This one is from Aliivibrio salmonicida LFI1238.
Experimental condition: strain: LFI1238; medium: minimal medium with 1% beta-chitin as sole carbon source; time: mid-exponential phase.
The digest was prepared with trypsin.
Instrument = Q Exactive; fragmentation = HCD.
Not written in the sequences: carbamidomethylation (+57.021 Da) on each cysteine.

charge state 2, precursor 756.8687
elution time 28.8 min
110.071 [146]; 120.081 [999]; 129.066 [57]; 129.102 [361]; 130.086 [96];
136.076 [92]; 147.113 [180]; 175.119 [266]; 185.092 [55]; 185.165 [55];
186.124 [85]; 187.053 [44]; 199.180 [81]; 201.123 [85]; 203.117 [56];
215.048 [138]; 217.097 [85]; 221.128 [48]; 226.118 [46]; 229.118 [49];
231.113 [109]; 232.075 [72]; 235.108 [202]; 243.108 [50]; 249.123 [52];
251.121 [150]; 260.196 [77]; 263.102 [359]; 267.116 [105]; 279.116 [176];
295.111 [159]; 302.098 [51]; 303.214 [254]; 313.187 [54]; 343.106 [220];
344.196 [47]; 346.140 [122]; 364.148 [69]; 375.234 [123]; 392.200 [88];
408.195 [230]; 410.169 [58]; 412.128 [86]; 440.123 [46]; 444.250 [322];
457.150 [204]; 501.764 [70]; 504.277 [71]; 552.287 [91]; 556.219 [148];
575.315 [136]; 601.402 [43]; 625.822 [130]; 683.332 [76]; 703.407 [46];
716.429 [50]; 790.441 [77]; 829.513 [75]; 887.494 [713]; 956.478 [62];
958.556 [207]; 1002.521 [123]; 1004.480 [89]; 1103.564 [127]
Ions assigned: y1 (175.119) | y3 (375.234) | y4 (504.277) | y5 (575.315) | y6 (703.407) | y7 (790.441) | y8 (887.494) | y8++ (444.250) | y9 (1002.521) | y9++ (501.764) | y10 (1103.564) | y10++ (552.287) | y11++ (625.822) | y12++ (683.332) | b2 (263.102) | b3 (410.169) | a2 (235.108) | internal PS (185.092) | internal SI (201.123) | internal FT-CO (221.128) | internal FT-H2O (231.113) | internal FT (249.123) | internal PSK (313.187) | internal DFT-H2O (346.140) | internal DFT (364.148) | imm F (120.081)
Candidates:
  FDFTDPSKAESIR 99%
Modified residues: none | Formula: C67H101N17O23 | Calculated monoisotopic mass: 1511.7256 Da | Mass error: -1.8 ppm | Explained intensity: 52% | Backbone bonds with an ion: 11 of 12 | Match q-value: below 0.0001 | Residues the ladder does not order: S11-I12